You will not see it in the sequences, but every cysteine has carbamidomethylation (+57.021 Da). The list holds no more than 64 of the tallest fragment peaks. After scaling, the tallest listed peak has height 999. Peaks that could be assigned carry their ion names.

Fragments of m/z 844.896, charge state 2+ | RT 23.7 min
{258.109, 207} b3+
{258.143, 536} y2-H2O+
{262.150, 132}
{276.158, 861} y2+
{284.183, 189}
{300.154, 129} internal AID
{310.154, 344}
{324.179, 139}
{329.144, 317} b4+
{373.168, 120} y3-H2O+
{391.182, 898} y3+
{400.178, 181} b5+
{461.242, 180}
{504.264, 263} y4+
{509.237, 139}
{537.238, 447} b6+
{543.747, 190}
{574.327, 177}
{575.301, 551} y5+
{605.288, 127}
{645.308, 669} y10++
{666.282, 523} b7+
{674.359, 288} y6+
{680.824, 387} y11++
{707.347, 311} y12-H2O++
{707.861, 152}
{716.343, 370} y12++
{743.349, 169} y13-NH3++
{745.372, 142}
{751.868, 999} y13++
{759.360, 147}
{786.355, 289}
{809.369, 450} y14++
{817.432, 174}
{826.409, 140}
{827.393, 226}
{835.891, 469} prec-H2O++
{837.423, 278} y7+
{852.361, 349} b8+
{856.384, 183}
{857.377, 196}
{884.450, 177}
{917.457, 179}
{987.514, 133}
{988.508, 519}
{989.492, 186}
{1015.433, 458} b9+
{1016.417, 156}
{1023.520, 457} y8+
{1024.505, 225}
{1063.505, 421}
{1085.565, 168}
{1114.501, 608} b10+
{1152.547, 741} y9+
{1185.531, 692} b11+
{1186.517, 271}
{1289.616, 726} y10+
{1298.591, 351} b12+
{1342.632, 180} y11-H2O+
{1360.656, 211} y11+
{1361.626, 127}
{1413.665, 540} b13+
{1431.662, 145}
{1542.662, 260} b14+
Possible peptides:
1. AN[Deamidated]AAAHEWYVAIDEK (secure)
Theoretical neutral mass: 1687.7842 Da
Share of listed intensity explained: 72%
Bond coverage: 14 of 14
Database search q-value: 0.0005
Stretches of unproven order: none

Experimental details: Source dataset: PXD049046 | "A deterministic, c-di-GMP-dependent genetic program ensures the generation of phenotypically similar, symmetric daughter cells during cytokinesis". The sample under study is from Myxococcus xanthus. The sample: material: cells; treatment: biotin 100 µM and cephalexin 35 µg/ml; time: 4 h; medium: 1% CTT liquid medium; extract: streptavidin enrichment of biotinylated proteins, on-bead tryptic digest. The peptides result from digestion with trypsin. Note that the data were acquired on Orbitrap Exploris 480 with HCD fragmentation.